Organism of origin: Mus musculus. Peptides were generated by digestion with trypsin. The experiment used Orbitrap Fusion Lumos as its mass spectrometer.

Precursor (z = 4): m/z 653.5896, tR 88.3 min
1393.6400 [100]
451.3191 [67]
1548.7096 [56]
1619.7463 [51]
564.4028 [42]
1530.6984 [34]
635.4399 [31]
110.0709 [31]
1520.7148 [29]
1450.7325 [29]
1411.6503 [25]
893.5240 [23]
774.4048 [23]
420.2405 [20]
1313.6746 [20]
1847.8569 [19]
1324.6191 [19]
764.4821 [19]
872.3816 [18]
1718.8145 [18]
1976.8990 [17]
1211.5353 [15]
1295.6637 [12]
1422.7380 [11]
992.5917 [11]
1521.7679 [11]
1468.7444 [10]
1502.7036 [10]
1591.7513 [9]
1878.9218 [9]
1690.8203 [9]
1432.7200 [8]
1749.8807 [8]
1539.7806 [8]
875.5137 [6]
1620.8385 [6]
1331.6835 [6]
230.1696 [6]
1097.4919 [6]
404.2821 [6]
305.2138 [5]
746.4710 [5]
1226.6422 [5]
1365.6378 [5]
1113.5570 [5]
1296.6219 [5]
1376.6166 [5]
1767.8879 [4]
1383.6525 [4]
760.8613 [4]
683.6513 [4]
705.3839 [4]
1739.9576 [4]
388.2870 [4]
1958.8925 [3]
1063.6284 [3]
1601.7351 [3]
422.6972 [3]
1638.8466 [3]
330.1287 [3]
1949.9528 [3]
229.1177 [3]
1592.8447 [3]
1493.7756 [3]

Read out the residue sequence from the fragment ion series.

Charge 4+ and m/z 653.5896 put the neutral mass of the precursor at 2610.329 Da.

y series read C-terminus first; origin at water plus a proton (19.018):
y1 451.3191: +432.3013 = K(+304.21)
y2 564.4028: +113.0837 = L/I
y3 635.4399: +71.0371 = A
y4 764.4821: +129.0422 = E
y5 893.5240: +129.0419 = E
y6 992.5917: +99.0677 = V
y7 1063.6284: +71.0367 = A
y ion 1739.9576: +676.3292 = a stretch that the mass alone does not identify
From the end of the y ladder to the whole peptide (MH+): 871.38 = a stretch that the mass alone does not identify

b-ion series, N-terminus onward, starting at 1.007 (a proton):
b1 420.2405: +419.2332 = D with the terminal +304.21
b3 705.3839: +285.1434 = a gap that may be E + R, or V + W (this step gives no order)
b4 872.3816: +166.9977 = S(+79.97)
b6 1097.4919: +225.1103 = a gap that may be P + Q (this step gives no order)
b7 1211.5353: +114.0434 = N
b8 1324.6191: +113.0838 = L/I
b9 1411.6503: +87.0312 = S
b10 1548.7096: +137.0593 = H
b11 1619.7463: +71.0367 = A
b12 1718.8145: +99.0682 = V
b13 1847.8569: +129.0424 = E
b14 1976.8990: +129.0421 = E
Between the last b ion and the whole peptide (MH+ - H2O): 616.43 = a stretch that the mass alone does not identify

These steps get as far as [TMTpro]-D[gap 285.1434]S[Phospho][gap 225.1103]NLSHAVEEALK[TMTpro], leaving the gaps open. Any L could be I.

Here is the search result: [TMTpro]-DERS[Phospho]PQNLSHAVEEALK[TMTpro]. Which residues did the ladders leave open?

The gap of 285.1434 is ER, calculated 285.144.
The gap of 225.1103 is PQ, calculated 225.111.
Total: 2610.330 Da calculated, 2610.329 Da from the precursor.

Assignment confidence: 0.99
Marked peaks:
- y1, 451.3191
- y2, 564.4028
- y3, 635.4399
- y4, 764.4821
- y5, 893.5240
- y6, 992.5917
- y7, 1063.6284
- y13, 1739.9576
- b1, 420.2405
- b3, 705.3839
- b4, 872.3816
- b6, 1097.4919
- b7, 1211.5353
- b8, 1324.6191
- b9, 1411.6503
- b10, 1548.7096
- b11, 1619.7463
- b12, 1718.8145
- b13, 1847.8569
- b14, 1976.8990
- y4-H2O, 746.4710
- y5-H2O, 875.5137
- b4-H3PO4, 774.4048
- b7-H3PO4, 1113.5570
- b8-H3PO4, 1226.6422
- b9-H3PO4, 1313.6746
- b9-H2O, 1393.6400
- b10-H3PO4, 1450.7325
- b10-H2O, 1530.6984
- b11-H3PO4, 1521.7679
- b11-H2O, 1601.7351
- b12-H3PO4, 1620.8385
- b13-H3PO4, 1749.8807
- b14-H3PO4, 1878.9218
- b14-H2O, 1958.8925
- b15-H3PO4, 1949.9528
- a8, 1296.6219
- a9, 1383.6525
- a10, 1520.7148
- a11, 1591.7513
- a12, 1690.8203
- int VE, 229.1177
- int EEA, 330.1287
- immonium H, 110.0709
- cleaved tag, 305.2138